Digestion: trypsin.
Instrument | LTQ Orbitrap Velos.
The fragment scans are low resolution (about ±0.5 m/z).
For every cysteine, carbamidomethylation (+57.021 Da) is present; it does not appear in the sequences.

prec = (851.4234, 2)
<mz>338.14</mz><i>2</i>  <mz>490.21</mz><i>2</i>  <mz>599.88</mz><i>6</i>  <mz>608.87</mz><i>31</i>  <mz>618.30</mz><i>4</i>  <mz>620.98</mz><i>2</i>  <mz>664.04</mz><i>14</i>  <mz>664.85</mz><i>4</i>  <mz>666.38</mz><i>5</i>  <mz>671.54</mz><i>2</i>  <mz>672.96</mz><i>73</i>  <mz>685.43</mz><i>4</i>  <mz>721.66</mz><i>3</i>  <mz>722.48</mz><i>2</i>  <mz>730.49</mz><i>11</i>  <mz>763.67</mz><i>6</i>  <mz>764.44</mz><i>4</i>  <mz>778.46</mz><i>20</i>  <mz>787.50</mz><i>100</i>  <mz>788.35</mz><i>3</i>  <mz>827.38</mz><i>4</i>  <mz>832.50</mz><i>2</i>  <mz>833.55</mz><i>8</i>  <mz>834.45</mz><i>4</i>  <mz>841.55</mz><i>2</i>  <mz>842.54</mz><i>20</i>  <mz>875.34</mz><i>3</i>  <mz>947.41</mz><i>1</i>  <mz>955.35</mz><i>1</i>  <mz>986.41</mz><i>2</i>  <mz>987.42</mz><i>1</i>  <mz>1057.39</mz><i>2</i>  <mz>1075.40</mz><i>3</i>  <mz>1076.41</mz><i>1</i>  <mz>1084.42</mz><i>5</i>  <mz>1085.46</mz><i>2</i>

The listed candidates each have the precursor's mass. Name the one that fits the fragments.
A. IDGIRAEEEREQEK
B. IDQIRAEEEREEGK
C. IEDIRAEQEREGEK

Chosen: C (IEDIRAEQEREGEK). Matched fragment ions of the b and y series: 3 for A, 8 for B and 11 for C.

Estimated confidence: 99%
Labelled peaks:
618.30 → y5
875.34 → y7
1075.40 → y9
672.96 → y11 2+
730.49 → y12 2+
827.38 → b7
1084.42 → b9
778.46 → b13 2+
986.41 → y8-H2O
1057.39 → y9-H2O
664.04 → y11-H2O 2+
842.54 → prec-H2O 2+
1076.41 → y9 isotope
1085.46 → b9 isotope